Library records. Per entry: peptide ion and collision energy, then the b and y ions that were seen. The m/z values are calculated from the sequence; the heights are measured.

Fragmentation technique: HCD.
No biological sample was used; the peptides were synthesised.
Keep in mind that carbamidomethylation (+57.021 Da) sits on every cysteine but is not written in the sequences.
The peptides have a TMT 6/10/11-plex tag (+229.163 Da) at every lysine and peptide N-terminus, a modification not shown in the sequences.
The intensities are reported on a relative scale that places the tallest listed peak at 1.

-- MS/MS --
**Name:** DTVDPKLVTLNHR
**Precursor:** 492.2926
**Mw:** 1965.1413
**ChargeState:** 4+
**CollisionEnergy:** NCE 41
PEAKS
• 175.119[0.230] (y1)
• 270.156[0.010] (y4²⁺)
• 312.178[0.070] (y2)
• 320.680[0.020] (y5²⁺)
• 345.197[0.140] (b1)
• 426.221[0.160] (y3)
• 446.245[0.450] (b2)
• 539.305[0.150] (y4)
• 545.313[0.200] (b3)
• 557.829[1.000] (b6²⁺)
• 605.385[0.030] (y8²⁺)
• 614.371[0.170] (b7²⁺)
• 640.353[0.500] (y5)
• 653.911[0.080] (y9²⁺)
• 660.340[0.710] (b4)
• 663.905[0.020] (b8²⁺)
• 739.421[0.160] (y6)
• 852.505[0.070] (y7)

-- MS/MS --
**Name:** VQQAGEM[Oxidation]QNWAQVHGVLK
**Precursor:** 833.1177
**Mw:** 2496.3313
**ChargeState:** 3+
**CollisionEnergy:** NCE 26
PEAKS
• 376.276[0.333] (y1)
• 391.758[0.667] (y5²⁺)
• 645.450[1.000] (y4)
• 782.509[1.000] (y5)

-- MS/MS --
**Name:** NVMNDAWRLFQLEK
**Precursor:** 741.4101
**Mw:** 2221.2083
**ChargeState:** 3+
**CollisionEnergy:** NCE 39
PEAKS
• 344.213[0.340] (b1)
• 376.276[0.550] (y1)
• 443.282[0.240] (b2)
• 505.318[0.230] (y2)
• 574.322[0.150] (b3)
• 581.861[0.020] (y7²⁺)
• 608.808[0.160] (b8²⁺)
• 618.402[0.240] (y3)
• 665.350[0.020] (b9²⁺)
• 674.901[0.050] (y8²⁺)
• 688.365[0.070] (b4)
• 710.419[1.000] (y9²⁺)
• 738.885[0.050] (b10²⁺)
• 746.461[0.180] (y4)
• 767.933[0.030] (y10²⁺)
• 802.914[0.100] (b11²⁺)
• 803.392[0.590] (b5)
• 824.954[0.060] (y11²⁺)
• 859.456[0.050] (b12²⁺)
• 874.429[0.260] (b6)
• 890.474[0.150] (y12²⁺)
• 893.529[0.140] (y5)
• 923.977[0.090] (b13²⁺)
• 940.009[0.120] (y13²⁺)
• 1006.613[0.100] (y6)
• 1060.508[0.050] (b7)